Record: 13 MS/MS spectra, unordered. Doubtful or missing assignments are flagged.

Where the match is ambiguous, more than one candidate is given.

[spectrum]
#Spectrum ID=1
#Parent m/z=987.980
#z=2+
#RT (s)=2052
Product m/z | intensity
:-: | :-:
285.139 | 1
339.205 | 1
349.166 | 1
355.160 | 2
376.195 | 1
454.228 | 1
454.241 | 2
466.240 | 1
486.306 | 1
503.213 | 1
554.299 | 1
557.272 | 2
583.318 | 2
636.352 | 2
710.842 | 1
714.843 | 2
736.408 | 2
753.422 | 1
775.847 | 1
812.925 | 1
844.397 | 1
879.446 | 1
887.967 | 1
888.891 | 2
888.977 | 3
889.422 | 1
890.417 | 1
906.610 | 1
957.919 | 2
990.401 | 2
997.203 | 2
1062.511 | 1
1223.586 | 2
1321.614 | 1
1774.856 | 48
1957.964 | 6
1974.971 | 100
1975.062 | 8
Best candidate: SIPEGAVVC[Carbamidomethyl]NVEHHVGDR - 90%
Annotation:
466.240: b5-H2O
636.352: b7-H2O
710.842: y12^2+
753.422: b8
1062.511: y9
1321.614: y11
1774.856: y16

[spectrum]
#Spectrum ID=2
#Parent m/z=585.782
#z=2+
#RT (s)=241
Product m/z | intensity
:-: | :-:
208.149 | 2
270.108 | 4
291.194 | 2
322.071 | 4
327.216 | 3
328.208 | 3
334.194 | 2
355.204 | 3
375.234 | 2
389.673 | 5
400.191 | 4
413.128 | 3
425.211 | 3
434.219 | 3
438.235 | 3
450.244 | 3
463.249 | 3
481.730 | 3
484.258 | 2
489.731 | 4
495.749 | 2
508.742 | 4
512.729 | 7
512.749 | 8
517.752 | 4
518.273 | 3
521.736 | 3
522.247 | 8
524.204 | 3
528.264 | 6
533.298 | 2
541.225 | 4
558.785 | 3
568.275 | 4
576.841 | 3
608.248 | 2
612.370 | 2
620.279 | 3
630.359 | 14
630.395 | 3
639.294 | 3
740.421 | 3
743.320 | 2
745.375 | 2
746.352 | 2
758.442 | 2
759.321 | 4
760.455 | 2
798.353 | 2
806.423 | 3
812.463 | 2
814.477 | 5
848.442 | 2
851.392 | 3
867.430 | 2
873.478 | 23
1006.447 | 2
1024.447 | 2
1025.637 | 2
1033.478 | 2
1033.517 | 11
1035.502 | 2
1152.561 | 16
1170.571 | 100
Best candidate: HC[Carbamidomethyl]DKPGTVEK - 99%
Annotation:
270.108: a2
375.234: y3
389.673: b7-H2O^2+
413.128: b3
508.742: y9-NH3^2+
512.729: b9^2+
524.204: b4-NH3
533.298: y5
541.225: b4
620.279: b5-H2O
630.359: y6
740.421: y7-H2O
758.442: y7
873.478: y8
1006.447: b9-H2O
1024.447: b9
1033.517: y9
1170.571: parent

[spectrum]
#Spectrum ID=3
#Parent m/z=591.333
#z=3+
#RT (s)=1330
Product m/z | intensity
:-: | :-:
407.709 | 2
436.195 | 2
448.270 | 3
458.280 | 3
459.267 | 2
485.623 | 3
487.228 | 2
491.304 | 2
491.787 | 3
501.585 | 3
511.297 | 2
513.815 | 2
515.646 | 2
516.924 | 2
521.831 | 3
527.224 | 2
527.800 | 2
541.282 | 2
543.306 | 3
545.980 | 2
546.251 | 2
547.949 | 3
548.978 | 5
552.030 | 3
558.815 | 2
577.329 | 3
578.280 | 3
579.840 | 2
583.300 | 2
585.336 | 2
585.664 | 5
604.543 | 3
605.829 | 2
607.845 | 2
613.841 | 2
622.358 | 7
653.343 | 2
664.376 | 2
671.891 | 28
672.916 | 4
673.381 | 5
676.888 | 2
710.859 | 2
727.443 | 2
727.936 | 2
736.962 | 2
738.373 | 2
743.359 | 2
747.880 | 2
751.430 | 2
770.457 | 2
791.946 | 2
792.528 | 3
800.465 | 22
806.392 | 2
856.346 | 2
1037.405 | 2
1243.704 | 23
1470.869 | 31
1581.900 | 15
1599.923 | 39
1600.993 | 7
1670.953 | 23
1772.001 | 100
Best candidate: TAEKVSNPLFERRPK - 90%
Annotation:
511.297: b5-H2O
585.336: parent-H2O^3+
585.664: parent-NH3^3+
613.841: y10-NH3^2+
622.358: y10^2+
671.891: y11^2+
791.946: y13-NH3^2+
800.465: y13^2+
1243.704: y10
1470.869: y12
1581.900: y13-H2O
1599.923: y13
1670.953: y14
1772.001: parent

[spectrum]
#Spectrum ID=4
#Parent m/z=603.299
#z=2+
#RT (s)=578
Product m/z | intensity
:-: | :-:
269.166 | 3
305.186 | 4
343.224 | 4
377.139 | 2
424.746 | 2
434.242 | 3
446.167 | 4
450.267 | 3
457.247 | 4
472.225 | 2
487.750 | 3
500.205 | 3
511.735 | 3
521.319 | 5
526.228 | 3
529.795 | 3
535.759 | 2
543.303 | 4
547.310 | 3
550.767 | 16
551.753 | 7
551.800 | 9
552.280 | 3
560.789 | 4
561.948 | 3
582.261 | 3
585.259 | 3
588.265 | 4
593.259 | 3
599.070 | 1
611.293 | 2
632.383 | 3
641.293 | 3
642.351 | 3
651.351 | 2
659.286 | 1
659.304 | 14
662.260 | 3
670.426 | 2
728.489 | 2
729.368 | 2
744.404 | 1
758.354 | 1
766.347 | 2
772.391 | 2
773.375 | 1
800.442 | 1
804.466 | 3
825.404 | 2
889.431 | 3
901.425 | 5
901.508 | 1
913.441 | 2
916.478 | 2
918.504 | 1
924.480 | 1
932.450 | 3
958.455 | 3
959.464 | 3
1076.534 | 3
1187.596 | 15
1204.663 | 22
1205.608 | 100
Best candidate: RAC[Carbamidomethyl]EAAIEGTK - 90%
Annotation:
305.186: y3
500.205: b4-NH3
547.310: y5
588.265: b5
641.293: b6-H2O
659.304: b6
772.391: b7
800.442: y8-H2O
901.425: b8
958.455: b9
959.464: b9 isotope
1205.608: parent

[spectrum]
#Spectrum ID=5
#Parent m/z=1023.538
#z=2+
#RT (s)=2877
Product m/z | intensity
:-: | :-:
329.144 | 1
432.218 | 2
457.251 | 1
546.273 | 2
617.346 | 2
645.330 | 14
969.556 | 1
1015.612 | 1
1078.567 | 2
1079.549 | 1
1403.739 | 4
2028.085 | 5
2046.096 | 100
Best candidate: STKDNVPLIDVTQHGFFK - 60%; else something unlisted - 40%
Annotation:
645.330: b6

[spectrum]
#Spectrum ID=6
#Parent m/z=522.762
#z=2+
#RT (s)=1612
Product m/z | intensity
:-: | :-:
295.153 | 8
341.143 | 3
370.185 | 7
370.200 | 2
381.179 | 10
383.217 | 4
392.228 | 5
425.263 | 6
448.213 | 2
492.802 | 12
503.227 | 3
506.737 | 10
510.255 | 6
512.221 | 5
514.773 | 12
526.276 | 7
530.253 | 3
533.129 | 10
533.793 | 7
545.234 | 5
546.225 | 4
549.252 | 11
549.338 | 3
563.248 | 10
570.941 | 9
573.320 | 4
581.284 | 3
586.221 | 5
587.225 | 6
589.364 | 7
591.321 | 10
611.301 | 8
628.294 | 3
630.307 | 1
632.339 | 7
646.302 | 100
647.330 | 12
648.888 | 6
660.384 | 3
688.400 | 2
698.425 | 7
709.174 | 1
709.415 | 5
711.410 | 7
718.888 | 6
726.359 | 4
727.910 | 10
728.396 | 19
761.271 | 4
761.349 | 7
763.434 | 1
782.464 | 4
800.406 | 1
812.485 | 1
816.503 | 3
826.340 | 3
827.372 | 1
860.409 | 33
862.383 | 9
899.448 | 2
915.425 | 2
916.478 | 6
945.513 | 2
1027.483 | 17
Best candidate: ALVDPDGAMR - 90%
Annotation:
341.143: int. PDGA
549.252: y5
611.301: b6
628.294: y6-H2O
646.302: y6
860.409: y8

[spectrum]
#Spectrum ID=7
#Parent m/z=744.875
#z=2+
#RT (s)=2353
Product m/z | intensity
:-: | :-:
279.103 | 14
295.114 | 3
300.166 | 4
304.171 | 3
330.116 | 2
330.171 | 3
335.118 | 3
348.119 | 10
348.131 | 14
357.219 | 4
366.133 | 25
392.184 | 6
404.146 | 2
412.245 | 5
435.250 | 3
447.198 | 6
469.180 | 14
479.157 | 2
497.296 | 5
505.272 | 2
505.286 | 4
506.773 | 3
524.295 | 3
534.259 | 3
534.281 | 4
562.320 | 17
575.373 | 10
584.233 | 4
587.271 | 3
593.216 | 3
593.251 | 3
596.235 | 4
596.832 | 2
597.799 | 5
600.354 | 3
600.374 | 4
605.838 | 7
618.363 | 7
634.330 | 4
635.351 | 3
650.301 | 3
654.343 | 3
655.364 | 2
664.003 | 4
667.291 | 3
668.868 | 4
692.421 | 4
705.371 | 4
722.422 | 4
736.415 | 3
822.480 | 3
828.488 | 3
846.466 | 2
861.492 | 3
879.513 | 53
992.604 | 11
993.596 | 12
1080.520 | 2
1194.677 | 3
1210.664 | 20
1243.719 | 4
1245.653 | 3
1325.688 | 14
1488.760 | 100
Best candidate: YDSMLGTFKAEVK - 90%
Annotation:
279.103: b2
348.119: b3-H2O
357.219: y3-H2O
366.133: b3
447.198: int. DSML
562.320: y10^2+
596.832: y11-H2O^2+
605.838: y11^2+
654.343: y12-H2O^2+
667.291: b6
822.480: y7
861.492: y8-H2O
879.513: y8
1210.664: y11
1325.688: y12
1488.760: parent

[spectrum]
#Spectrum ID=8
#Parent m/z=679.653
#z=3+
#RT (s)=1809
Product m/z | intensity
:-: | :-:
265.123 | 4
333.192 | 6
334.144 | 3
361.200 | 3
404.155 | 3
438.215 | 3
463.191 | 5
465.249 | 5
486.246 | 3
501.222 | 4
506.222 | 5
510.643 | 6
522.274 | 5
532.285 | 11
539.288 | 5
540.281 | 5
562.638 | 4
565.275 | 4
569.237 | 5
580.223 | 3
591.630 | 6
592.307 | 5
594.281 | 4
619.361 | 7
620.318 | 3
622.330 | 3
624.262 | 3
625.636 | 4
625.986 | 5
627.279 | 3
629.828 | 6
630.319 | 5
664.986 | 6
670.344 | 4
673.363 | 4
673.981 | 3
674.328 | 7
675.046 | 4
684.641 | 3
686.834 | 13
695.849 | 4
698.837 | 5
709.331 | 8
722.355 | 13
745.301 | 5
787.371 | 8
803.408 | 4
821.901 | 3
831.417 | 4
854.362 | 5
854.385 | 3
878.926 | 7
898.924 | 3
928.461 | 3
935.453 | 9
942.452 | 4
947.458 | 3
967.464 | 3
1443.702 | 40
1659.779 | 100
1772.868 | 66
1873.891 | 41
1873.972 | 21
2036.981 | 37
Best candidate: YTISEADGHKEWVSC[Carbamidomethyl]VR - 90%
Annotation:
265.123: b2
438.215: int. DGHK
465.249: b4
532.285: y8^2+
594.281: b5
620.318: y5
673.981: parent-NH3^3+
686.834: y11^2+
709.331: b12^2+
722.355: y12^2+
928.461: y16-H2O^2+
935.453: y7
1443.702: y12
1659.779: y14
1772.868: y15
1873.891: y16
2036.981: parent

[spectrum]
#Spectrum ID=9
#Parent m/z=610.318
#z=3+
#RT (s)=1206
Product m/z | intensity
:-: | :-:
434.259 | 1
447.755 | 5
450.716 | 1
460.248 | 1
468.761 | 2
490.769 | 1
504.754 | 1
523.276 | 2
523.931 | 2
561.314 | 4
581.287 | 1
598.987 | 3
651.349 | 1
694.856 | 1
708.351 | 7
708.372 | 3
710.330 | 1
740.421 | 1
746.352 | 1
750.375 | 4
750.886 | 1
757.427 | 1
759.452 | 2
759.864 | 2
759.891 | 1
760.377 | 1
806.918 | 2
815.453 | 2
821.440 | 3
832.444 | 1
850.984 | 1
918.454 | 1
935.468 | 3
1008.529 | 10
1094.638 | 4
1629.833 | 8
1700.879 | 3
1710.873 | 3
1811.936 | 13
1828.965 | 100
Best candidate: KALQAGTSHNLGQNFSR - 90%
Annotation:
447.755: b9^2+
523.276: y4
561.314: b11^2+
694.856: y13^2+
708.351: y6
750.375: y14-NH3^2+
757.427: b8
806.918: y15-NH3^2+
821.440: y7
918.454: y8-NH3
935.468: y8
1008.529: b10
1629.833: y15
1700.879: y16
1828.965: parent

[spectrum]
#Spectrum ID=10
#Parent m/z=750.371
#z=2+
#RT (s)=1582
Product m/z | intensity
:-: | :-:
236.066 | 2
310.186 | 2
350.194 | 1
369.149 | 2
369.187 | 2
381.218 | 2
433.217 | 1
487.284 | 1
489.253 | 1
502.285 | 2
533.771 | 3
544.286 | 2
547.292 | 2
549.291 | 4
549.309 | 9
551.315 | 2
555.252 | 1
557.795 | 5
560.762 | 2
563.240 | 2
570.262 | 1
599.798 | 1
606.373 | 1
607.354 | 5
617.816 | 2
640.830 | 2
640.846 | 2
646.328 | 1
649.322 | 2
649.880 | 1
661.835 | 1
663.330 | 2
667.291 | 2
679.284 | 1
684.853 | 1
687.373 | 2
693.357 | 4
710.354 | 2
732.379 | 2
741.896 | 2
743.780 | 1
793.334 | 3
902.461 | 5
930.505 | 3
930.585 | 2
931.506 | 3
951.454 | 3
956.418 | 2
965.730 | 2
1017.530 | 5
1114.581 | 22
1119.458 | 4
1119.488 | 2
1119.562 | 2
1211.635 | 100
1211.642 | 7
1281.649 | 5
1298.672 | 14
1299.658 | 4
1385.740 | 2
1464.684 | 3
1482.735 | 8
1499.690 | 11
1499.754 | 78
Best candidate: NSSPPSPFHPAAYK - 99%
Annotation:
369.149: b4-NH3
381.218: y3
549.309: y5
557.795: y10^2+
570.262: b6
640.830: y12-H2O^2+
663.330: int. PPSPFH
693.357: y13^2+
930.505: y8
951.454: b9
1017.530: y9
1114.581: y10
1211.635: y11
1281.649: y12-NH3
1298.672: y12
1499.754: parent

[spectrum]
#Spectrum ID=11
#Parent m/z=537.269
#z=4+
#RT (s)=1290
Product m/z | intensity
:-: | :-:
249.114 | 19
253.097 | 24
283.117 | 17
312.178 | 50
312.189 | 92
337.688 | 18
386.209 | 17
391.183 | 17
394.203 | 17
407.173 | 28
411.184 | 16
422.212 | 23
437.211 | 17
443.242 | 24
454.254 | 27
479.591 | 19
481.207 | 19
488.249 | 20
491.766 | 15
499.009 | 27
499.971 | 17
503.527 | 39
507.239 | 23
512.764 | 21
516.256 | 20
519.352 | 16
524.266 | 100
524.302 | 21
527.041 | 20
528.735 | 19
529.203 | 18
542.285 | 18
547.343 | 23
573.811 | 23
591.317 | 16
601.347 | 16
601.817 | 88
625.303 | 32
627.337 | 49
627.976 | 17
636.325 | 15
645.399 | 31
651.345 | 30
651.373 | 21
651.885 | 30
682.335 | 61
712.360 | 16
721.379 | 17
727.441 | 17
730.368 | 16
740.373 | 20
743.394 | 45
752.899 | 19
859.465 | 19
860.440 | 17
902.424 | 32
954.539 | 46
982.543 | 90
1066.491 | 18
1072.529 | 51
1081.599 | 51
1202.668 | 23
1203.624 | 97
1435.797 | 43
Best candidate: VPNSHPRPPVYGYGTPDHR - 99%
Annotation:
312.178: y2
386.209: b7-NH3^2+
443.242: b8^2+
491.766: b9^2+
507.239: y4-NH3
524.266: y4
547.343: int. PRPPV
625.303: y5
651.345: b12^2+
682.335: y6
860.440: b16^2+
902.424: y8
954.539: a9
982.543: b9
1081.599: b10

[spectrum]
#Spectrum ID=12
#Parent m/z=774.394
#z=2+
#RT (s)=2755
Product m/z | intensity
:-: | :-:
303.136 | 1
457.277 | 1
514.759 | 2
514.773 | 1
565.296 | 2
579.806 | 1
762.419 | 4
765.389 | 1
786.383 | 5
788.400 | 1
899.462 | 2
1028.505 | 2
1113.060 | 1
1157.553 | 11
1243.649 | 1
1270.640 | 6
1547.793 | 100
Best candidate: ADRIQSDLEELMK - 90%
Annotation:
514.759: b9^2+
762.419: y6
765.389: parent-H2O^2+
786.383: b7
899.462: b8
1028.505: b9
1157.553: b10
1270.640: b11
1547.793: parent

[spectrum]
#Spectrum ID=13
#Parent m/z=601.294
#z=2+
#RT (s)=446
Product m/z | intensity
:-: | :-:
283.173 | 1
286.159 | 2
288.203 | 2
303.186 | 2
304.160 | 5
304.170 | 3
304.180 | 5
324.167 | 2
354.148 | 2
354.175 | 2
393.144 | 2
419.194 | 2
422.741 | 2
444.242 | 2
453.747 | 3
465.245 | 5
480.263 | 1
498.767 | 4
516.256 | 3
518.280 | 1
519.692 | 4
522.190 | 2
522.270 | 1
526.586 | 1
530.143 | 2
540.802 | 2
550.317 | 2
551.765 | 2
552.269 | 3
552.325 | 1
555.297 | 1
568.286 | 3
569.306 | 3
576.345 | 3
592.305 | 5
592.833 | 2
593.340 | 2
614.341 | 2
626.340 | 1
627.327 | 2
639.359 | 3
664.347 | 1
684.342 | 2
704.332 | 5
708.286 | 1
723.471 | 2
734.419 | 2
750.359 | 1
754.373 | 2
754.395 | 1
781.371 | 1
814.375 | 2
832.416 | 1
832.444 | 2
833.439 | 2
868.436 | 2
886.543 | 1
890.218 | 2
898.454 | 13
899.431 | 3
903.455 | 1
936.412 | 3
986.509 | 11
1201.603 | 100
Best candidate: SGAGPKGEVDER - 90%
Annotation:
286.159: y2-H2O
304.170: y2
419.194: y3
465.245: y8^2+
480.263: b6-H2O
555.297: b7
684.342: b8
704.332: y6
986.509: y9
1201.603: parent

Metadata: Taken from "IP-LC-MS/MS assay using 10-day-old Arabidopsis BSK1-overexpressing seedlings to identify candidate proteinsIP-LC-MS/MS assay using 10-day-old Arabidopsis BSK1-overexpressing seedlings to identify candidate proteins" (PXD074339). The biological material was derived from Arabidopsis thaliana. Recorded for this sample: material: seedlings; time: 10 days; extract: anti-GFP immunoprecipitation. Proteins were proteolysed with trypsin. Data were collected with CID fragmentation on timsTOF Pro.